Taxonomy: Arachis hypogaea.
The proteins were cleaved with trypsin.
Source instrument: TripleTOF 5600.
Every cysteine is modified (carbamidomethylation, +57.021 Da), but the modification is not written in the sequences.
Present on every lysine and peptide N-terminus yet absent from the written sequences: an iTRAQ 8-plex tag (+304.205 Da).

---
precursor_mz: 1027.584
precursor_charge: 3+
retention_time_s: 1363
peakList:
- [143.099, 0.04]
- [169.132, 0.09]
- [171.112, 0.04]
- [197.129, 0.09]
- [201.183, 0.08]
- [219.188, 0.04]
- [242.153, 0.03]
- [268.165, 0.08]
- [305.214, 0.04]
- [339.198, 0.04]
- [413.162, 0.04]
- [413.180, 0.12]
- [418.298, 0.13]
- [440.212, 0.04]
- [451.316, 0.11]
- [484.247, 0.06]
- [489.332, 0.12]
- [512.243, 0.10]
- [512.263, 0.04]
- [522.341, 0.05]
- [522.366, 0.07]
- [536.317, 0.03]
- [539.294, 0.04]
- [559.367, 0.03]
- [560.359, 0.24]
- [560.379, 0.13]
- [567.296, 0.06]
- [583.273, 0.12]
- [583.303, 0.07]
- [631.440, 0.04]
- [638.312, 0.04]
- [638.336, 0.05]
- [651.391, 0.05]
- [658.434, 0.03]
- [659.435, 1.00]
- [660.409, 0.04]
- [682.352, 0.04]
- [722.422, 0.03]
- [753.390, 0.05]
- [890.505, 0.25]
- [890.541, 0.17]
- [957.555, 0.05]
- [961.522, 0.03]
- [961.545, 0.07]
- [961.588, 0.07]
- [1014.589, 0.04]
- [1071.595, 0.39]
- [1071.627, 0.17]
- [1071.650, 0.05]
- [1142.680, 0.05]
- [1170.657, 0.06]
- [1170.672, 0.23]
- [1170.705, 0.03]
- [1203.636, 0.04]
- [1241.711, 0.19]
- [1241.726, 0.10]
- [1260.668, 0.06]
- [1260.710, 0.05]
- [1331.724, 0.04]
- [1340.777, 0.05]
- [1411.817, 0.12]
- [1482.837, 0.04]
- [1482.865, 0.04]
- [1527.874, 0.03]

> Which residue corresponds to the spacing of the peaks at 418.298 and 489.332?
The observed gap, 71.034, agrees with the residue mass of alanine (A), 71.037.

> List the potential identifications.
1. LAAVPSGGGGVAVAAAPVAGGGGAAPAAEAK: almost certain

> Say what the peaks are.
m/z 451.32: y1 +K
m/z 651.39: y3 +EA
m/z 722.42: y4 +A
m/z 890.54: y6 +PA
m/z 961.55: y7 +A
m/z 1260.67: y12
m/z 1331.72: y13 +A
m/z 1527.87: y15 +PV
m/z 418.30: b1 +L
m/z 489.33: b2 +A
m/z 560.38: b3 +A
m/z 659.44: b4 +V
m/z 957.56: b8
m/z 1014.59: b9 +G
m/z 1071.60: b10 +G
m/z 1170.67: b11 +V
m/z 1241.71: b12 +A
m/z 1340.78: b13 +V
m/z 1411.82: b14 +A
m/z 1482.87: b15 +A
m/z 536.32: y9-H2O 2+
m/z 631.44: a4
m/z 1142.68: a11
m/z 169.13: int VP-CO
m/z 171.11: int AV
m/z 197.13: int VP
m/z 268.17: int AVP
m/z 339.20: int AAVP
m/z 440.21: int PAAEA
m/z 305.21: whole tag

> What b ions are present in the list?
b1, b2, b3, b4, b8, b9, b10, b11, b12, b13, b14 and b15.

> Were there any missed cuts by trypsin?
Missed sites: 0.